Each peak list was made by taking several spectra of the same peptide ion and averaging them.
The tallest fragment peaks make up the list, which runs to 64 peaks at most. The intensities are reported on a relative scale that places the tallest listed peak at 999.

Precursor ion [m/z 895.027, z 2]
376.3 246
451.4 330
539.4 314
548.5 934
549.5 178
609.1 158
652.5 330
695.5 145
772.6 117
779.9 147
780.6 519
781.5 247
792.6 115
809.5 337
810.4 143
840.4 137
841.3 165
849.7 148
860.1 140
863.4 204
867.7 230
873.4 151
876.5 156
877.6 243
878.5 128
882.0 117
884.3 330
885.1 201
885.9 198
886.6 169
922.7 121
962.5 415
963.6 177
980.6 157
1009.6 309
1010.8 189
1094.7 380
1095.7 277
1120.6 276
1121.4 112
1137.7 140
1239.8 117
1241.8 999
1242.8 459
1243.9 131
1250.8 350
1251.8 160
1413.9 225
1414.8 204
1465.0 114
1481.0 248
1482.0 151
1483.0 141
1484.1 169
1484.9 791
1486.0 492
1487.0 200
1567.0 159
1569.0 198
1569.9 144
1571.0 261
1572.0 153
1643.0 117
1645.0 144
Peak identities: 451.4 [y1 +K(itraq8)], 548.5 [y2 +P], 695.5 [y3 +F], 809.5 [y4 +N], 922.7 [y5 +I], 1009.6 [y6 +S], 1137.7 [y7 +Q], 1250.8 [y8 +L], 1413.9 [y9 +Y], 376.3 [b1 +(itraq8)-A], 539.4 [b2 +Y], 652.5 [b3 +L], 780.6 [b4 +Q], 867.7 [b5 +S], 980.6 [b6 +I], 1094.7 [b7 +N], 1241.8 [b8 +F], 792.6 [y4-NH3], 962.5 [b6-H2O], 549.5 [y2 M+1], 781.5 [b4 M+1], 810.4 [y4 M+1], 1010.8 [y6 M+1], 1095.7 [b7 M+1], 1242.8 [b8 M+1], 1251.8 [y8 M+1], 1414.8 [y9 M+1]
Match: (itraq8)-AYLQSINFPK(itraq8)
Reliability: 99%
PTMs: an iTRAQ 8-plex tag on the N-terminus and an iTRAQ 8-plex tag on K10; Theoretical neutral mass: 1788.0395 Da; Matched intensity: 54%; Order taken from the database: none

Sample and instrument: Organism(s): Arabidopsis thaliana. Fragmentation: CID. Low-resolution MS/MS; allow 0.5 m/z on fragment masses.